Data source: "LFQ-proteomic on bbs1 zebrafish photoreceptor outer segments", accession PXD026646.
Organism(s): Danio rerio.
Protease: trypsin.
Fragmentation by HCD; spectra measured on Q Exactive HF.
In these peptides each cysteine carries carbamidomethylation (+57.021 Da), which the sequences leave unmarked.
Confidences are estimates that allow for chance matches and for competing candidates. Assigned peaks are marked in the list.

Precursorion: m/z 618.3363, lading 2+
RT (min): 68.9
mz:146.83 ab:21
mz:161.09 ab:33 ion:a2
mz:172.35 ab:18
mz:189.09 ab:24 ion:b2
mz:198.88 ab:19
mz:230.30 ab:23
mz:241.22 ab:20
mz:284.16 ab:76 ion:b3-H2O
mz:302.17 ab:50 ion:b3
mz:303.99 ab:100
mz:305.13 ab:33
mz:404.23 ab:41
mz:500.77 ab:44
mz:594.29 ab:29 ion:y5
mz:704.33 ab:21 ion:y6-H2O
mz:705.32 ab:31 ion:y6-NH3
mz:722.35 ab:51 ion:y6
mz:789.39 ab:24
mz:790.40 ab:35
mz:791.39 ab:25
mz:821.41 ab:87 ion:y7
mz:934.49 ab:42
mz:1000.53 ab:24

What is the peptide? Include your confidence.
1. TSLLVQFDQGK [0.99]

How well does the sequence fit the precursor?
With a calculated m/z of 618.3352, the error comes to +1.9 ppm.